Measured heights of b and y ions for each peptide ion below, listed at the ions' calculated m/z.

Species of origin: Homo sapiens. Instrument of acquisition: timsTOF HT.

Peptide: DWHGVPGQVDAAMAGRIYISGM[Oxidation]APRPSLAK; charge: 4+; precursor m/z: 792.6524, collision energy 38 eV
302.114 [68](b2+)  439.172 [42](b3+)  496.194 [65](b4+)  595.262 [100](b5+)  1243.683 [68](y12+)

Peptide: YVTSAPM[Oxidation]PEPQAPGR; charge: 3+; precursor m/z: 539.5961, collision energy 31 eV
329.193 [67](y3+)  400.230 [87](y4+)  522.256 [60](b5+)  583.785 [74](y11++)  625.342 [94](y6+)
851.437 [100](y8+)  1095.525 [42](y10+)

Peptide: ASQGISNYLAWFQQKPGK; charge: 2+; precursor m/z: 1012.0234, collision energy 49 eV
301.187 [92](y3+)  344.156 [44](b4+)  429.282 [100](y4+)  457.241 [66](b5+)  544.273 [33](b6+)
557.341 [34](y5+)  658.315 [48](b7+)  685.399 [58](y6+)  821.379 [84](b8+)  832.468 [61](y7+)
934.463 [72](b9+)  1005.500 [80](b10+)  1018.547 [23](y8+)  1089.584 [45](y9+)  1202.668 [29](y10+)
1338.648 [34](b12+)  1365.731 [29](y11+)  1479.774 [19](y12+)  1566.806 [46](y13+)

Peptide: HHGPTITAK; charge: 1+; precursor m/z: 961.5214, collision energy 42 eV
319.198 [50](y3+)  429.199 [45](b4+)  530.247 [64](b5+)  630.382 [53](y6+)  643.331 [67](b6+)
687.404 [100](y7+)  744.379 [52](b7+)  815.416 [41](b8+)  824.462 [67](y8+)

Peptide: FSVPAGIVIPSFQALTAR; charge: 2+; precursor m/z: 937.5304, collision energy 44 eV
235.108 [4](b2+)  246.156 [7](y2+)  334.176 [7](b3+)  347.204 [7](y3+)  431.229 [4](b4+)
460.288 [2](y4+)  502.266 [8](b5+)  531.325 [3](y5+)  559.287 [13](b6+)  659.383 [4](y6+)
672.372 [10](b7+)  771.440 [100](b8+)  806.452 [8](y7+)  884.524 [19](b9+)  893.484 [15](y8+)
981.577 [2](b10+)  990.537 [63](y9+)  1068.609 [2](b11+)  1103.621 [72](y10+)  1202.689 [51](y11+)
1215.677 [2](b12+)  1315.773 [7](y12+)  1372.795 [8](y13+)  1443.832 [3](y14+)  1540.885 [9](y15+)
1639.953 [2](y16+)

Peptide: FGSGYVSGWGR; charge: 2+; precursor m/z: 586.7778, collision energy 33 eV
205.097 [22](b2+)  232.140 [17](y2+)  292.129 [11](b3+)  349.151 [21](b4+)  418.220 [15](y3+)
475.241 [21](y4+)  512.214 [19](b5+)  562.273 [100](y5+)  661.342 [65](y6+)  824.405 [41](y7+)
881.426 [32](y8+)  968.458 [27](y9+)  1025.480 [25](y10+)

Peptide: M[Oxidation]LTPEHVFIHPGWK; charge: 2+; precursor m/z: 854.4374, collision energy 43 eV
261.127 [41](b2+)  333.192 [100](y2+)  362.174 [84](b3+)  390.214 [65](y3+)  487.266 [94](y4+)
588.270 [42](b5+)  624.325 [33](y5+)  725.329 [55](b6+)  737.409 [30](y6+)  824.397 [32](b7+)
884.478 [51](y7+)  971.466 [43](b8+)  983.546 [35](y8+)  1084.550 [20](b9+)  1120.605 [32](y9+)
1221.609 [38](b10+)  1346.700 [25](y11+)

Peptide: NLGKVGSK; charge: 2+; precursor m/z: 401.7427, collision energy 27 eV
228.134 [15](b2+)  234.145 [4](y2+)  285.156 [16](b3+)  291.166 [21](y3+)  390.235 [39](y4+)
413.251 [4](b4+)  512.319 [5](b5+)  518.330 [6](y5+)  569.341 [10](b6+)  575.351 [100](y6+)
656.373 [5](b7+)  688.435 [34](y7+)

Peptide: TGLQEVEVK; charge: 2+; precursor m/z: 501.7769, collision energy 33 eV
246.181 [24](y2+)  272.160 [11](b3+)  375.224 [28](y3+)  400.219 [6](b4+)  474.292 [8](y4+)
529.262 [5](b5+)  603.335 [99](y5+)  628.330 [5](b6+)  731.393 [100](y6+)  757.373 [5](b7+)
844.477 [33](y7+)  856.441 [4](b8+)  901.499 [25](y8+)